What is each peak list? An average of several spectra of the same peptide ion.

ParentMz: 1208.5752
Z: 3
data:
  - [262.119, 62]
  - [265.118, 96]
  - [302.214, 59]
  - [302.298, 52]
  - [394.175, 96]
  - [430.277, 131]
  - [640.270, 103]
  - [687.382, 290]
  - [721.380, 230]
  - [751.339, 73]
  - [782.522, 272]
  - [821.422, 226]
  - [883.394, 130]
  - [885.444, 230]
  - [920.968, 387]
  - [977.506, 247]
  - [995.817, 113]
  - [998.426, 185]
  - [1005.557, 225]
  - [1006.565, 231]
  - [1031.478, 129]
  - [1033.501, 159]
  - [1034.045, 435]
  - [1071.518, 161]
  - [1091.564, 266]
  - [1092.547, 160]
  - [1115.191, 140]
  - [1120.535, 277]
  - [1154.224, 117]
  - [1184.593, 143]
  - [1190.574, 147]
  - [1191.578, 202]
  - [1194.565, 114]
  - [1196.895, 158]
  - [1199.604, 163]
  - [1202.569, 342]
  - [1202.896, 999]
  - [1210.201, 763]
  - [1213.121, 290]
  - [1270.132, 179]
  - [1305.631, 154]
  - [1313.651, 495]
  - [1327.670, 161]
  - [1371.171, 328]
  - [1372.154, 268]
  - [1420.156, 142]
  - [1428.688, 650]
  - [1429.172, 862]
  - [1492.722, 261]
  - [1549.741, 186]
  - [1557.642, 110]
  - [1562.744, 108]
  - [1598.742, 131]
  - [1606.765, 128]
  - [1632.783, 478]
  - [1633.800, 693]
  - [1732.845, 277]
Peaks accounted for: 430.277 = y4; 687.382 = y6; 721.380 = y13++; 821.422 = y15++; 885.444 = y16++; 920.968 = y17++; 977.506 = y18++; 1034.045 = y19++; 1091.564 = y20++; 1184.593 = y21++; 1213.121 = y22++; 1270.132 = y23++; 1313.651 = y24++; 1371.171 = y25++; 1428.688 = y26++; 1492.722 = y27++; 1549.741 = y28++; 1606.765 = y29++; 1071.518 = y29+++; 1120.535 = y30+++; 1154.224 = y31+++; 265.118 = b2; 640.270 = b5; 883.394 = b7; 998.426 = b8; 1557.642 = b13; 1420.156 = y26-NH3++; 394.175 = b3-H2O; 751.339 = b6-NH3; 1202.569 = precursor-H2O+++; 1202.896 = precursor-NH3+++; 262.119 = internal FN; 1429.172 = y26++ M+1
Matches:
  YTFNNKDDSNGWDLLAQAEAALNNRDQELAAR, 0.99
Formula: C154H235N47O55 | Explained intensity: 62% | Backbone bonds with an ion: 20 of 31 | Protein: Beta-barrel assembly-enhancing protease (bepA, P66948) | Residues: 402-433

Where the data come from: Sample: Escherichia coli. Which fragmentation method? HCD.